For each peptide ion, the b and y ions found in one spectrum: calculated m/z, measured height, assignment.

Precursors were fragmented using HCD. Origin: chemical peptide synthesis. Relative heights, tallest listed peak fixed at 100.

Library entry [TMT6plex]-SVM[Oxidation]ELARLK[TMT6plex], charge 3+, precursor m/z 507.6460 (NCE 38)
moz=317.202, height=20, annotation=b1;
moz=376.276, height=80, annotation=y1;
moz=415.295, height=100, annotation=y5++;
moz=416.271, height=40, annotation=b2;
moz=489.360, height=100, annotation=y2;
moz=692.349, height=40, annotation=b4

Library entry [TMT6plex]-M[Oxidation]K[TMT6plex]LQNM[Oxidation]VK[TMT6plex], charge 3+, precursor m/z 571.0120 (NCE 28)
moz=311.693, height=10, annotation=y3++;
moz=367.735, height=27, annotation=b2++;
moz=368.715, height=11, annotation=y4++;
moz=376.276, height=59, annotation=y1;
moz=377.206, height=13, annotation=b1;
moz=424.277, height=37, annotation=b3++;
moz=475.344, height=30, annotation=y2;
moz=488.307, height=100, annotation=b4++;
moz=545.328, height=78, annotation=b5++;
moz=618.846, height=28, annotation=b6++;
moz=622.380, height=19, annotation=y3;
moz=667.915, height=30, annotation=y7++;
moz=668.380, height=30, annotation=b7++;
moz=736.422, height=32, annotation=y4;
moz=864.481, height=11, annotation=y5

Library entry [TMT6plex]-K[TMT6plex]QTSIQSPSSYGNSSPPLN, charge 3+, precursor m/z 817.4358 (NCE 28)
moz=133.061, height=4, annotation=y1;
moz=343.198, height=7, annotation=y3;
moz=440.250, height=100, annotation=y4;
moz=508.829, height=2, annotation=b5++;
moz=527.282, height=4, annotation=y5;
moz=572.858, height=5, annotation=b6++;
moz=587.428, height=1, annotation=b1;
moz=616.374, height=10, annotation=b7++;
moz=708.417, height=6, annotation=b9++;
moz=751.933, height=12, annotation=b10++;
moz=833.464, height=10, annotation=b11++;
moz=861.975, height=10, annotation=b12++;
moz=903.566, height=2, annotation=b4;
moz=918.996, height=17, annotation=b13++;
moz=962.512, height=21, annotation=b14++;
moz=1006.028, height=66, annotation=b15++;
moz=1016.650, height=2, annotation=b5;
moz=1144.709, height=3, annotation=b6;
moz=1231.741, height=5, annotation=b7

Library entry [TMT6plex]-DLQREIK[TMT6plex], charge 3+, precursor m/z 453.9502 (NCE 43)
moz=345.197, height=95, annotation=b1;
moz=371.724, height=22, annotation=b4++;
moz=376.276, height=100, annotation=y1;
moz=387.755, height=5, annotation=y4++;
moz=436.245, height=12, annotation=b5++;
moz=451.785, height=4, annotation=y5++;
moz=458.281, height=49, annotation=b2;
moz=489.360, height=38, annotation=y2;
moz=492.787, height=4, annotation=b6++;
moz=508.327, height=41, annotation=y6++;
moz=586.340, height=24, annotation=b3;
moz=618.402, height=21, annotation=y3